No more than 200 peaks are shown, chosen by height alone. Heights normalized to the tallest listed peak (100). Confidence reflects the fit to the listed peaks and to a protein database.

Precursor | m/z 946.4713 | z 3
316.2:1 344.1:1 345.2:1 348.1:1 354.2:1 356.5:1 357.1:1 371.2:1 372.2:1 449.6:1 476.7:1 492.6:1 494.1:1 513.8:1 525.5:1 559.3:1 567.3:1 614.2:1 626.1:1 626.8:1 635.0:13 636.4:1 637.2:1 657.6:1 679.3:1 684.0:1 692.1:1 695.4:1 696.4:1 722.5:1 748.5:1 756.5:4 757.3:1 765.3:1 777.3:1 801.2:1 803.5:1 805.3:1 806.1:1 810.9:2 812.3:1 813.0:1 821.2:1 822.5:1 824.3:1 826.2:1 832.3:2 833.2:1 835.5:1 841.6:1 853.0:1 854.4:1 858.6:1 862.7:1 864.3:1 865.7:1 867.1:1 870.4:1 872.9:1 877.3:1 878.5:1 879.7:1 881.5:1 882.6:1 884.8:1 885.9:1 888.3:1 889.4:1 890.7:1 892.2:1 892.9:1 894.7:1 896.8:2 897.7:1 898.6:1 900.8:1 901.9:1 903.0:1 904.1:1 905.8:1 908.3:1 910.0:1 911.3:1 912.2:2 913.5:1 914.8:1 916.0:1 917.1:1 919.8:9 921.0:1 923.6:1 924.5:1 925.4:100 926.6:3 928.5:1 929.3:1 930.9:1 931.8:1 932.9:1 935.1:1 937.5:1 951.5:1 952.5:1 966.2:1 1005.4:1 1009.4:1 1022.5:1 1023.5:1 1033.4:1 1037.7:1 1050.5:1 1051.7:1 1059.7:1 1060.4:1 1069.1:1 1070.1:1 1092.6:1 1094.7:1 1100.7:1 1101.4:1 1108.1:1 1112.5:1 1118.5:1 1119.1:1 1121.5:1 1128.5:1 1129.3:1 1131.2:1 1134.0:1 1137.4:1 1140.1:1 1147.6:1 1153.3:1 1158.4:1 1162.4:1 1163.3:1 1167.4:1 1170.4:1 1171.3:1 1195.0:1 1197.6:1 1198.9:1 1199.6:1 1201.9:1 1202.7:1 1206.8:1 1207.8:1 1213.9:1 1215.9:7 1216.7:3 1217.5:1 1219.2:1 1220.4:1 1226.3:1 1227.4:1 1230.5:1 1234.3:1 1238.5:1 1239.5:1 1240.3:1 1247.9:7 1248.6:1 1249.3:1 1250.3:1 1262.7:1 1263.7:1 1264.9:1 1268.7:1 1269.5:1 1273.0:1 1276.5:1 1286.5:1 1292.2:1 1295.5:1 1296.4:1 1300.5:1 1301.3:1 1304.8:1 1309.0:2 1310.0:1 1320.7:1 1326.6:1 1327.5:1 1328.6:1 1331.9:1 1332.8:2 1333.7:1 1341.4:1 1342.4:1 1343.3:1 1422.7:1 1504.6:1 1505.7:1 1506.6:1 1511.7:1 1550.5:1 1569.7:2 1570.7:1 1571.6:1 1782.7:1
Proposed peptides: {"(+229.16)-NPPVQGEVM(+15.99)EGADNQGAGEQGRPVR": "uncertain, 50%", "another sequence or form": "uncertain, 50%"}
Measured neutral mass: 2836.392 Da
Annotated peaks: y12²⁺ = 635.0; y15²⁺ = 756.5; y24²⁺ = 1247.9

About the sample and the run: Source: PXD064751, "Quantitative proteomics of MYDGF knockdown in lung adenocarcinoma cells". Biological source: Homo sapiens. The digestion used trypsin. Instrument: Orbitrap Fusion Lumos, CID. Fragment tolerance: 0.5 m/z.